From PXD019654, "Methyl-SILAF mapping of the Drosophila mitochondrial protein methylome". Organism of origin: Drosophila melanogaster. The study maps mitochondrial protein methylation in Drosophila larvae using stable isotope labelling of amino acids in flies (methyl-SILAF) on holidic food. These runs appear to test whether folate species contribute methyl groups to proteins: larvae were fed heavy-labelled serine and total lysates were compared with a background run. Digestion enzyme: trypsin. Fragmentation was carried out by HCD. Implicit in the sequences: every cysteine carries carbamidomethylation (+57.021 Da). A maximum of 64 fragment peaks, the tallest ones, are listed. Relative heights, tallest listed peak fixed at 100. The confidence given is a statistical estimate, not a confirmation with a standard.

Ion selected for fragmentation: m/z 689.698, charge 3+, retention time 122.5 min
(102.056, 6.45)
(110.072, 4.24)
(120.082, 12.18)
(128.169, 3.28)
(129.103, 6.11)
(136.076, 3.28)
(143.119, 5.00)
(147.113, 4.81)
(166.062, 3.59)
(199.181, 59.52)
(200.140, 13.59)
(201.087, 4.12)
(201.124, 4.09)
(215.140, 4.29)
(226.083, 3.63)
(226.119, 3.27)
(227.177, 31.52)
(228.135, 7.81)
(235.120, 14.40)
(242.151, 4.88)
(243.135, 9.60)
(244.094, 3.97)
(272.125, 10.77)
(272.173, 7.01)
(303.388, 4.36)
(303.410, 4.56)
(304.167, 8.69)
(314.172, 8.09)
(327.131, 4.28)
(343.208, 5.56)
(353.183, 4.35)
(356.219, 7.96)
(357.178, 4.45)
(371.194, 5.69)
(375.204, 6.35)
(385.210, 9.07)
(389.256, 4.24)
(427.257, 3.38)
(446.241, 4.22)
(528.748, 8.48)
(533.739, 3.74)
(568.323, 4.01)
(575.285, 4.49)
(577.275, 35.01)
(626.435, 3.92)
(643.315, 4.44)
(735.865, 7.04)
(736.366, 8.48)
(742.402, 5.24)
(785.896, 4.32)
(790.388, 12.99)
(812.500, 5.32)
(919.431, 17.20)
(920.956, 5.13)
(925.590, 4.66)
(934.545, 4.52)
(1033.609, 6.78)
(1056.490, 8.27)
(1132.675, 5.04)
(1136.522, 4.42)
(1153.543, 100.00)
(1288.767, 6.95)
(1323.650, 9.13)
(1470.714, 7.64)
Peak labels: 1153.54 [y10], 199.18 [a2], 577.28 [y10^2+], 227.18 [b2], 919.43 [y8], 235.12 [internal PH], 790.39 [y7], 120.08 [immonium F], 272.13 [internal EAA], 243.14 [internal LE], 1323.65 [y12], 385.21 [internal LEAA], 304.17 [internal VFG], 528.75 [y9^2+], 736.37 [y13^2+ isotope], 1056.49 [y9], 314.17 [internal LEA], 356.22 [b3], 1470.71 [y13], 735.87 [y13^2+], 272.17 [y2], 102.06 [immonium E], 375.20 [internal AVFG], 371.19 [internal EAAV], 343.21 [y3], 920.96 [y17^2+], 242.15 [internal AAV], 643.32 [y6], 1136.52 [y10-NH3], 215.14 [internal LE-CO], 110.07 [immonium H], 201.09 [internal EA], 427.26 [b4]
Likeliest peptide: ILEAAVFGIPHEFNGEAPR [99%]
Mods: none | Monoisotopic mass: 2066.0585 Da | Intensity explained: 75% | Cleavages seen: 12 of 18 | Order taken from the database: A5-V6, G8-I9, N14-E16, P18-R19